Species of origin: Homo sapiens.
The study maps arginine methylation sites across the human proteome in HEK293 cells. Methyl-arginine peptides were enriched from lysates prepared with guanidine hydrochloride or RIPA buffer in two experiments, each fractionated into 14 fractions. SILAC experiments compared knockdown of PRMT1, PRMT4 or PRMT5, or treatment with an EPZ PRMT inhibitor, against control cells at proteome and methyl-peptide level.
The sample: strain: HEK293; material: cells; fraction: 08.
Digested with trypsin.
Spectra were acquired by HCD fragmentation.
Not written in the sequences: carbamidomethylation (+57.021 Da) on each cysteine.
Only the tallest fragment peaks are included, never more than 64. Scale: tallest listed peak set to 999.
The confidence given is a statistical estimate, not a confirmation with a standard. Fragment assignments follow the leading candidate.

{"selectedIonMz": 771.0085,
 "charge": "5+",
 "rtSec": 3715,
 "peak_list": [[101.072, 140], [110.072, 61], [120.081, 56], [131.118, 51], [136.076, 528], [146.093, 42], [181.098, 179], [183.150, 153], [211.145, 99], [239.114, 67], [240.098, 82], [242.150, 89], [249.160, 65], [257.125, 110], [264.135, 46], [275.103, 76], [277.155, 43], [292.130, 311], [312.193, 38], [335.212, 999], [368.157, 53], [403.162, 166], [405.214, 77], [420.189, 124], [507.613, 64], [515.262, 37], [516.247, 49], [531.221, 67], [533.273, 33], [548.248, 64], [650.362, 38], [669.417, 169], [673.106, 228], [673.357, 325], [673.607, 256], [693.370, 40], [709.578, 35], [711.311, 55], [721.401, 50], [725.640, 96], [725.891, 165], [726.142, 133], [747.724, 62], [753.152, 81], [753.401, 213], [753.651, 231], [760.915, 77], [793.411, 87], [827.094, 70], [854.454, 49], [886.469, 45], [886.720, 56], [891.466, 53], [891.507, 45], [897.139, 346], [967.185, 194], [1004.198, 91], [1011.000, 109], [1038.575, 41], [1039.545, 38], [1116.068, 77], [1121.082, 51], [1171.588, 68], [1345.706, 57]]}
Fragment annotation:
y6: 669.417
y6^2: 335.212
y14^2: 760.915
y14^3: 507.613
y18^3: 650.362
y19^2 +E: 1039.545
y19^3: 693.370
y20^2 +Y: 1121.082
y20^3: 747.724
y21^3 +H: 793.411
y22^3 +T: 827.094
y24^3 +PL: 897.139
y26^3 +PL: 967.185
b2 +YQ: 292.130
b3 +Q: 420.189
b4 +Q: 548.248
b5 +Y: 711.311
b2-NH3: 275.103
b3-NH3: 403.162
b4-NH3: 531.221
a2: 264.135
internal PL-CO: 183.150
internal PL: 211.145
internal TH: 239.114
internal LQ: 242.150
internal YL-CO: 249.160
internal QQ: 257.125
internal YL: 277.155
internal PLT: 312.193
internal QYL: 405.214
internal LTHY: 515.262
internal QQYL: 533.273
imm Q: 101.072
imm H: 110.072
imm F: 120.081
imm Y: 136.076
Peptide candidates: {"YQQQYLQPLPLTHYELVTDAFGHRAPDPLRGAR": "90%"}
Chemical formula: C175H264N50O49
Error: +9.3 ppm
Matched intensity: 62%
Cleavages seen: 13 of 32
Protein: RNA-binding protein 15 (RBM15, Q96T37)
Observed mass: 3850.006 Da
Order not fixed by the main ion series: Y1-Q2, L6-Q7, P8-L9, P10-L11, L16-D19, A20-D27, P28-R33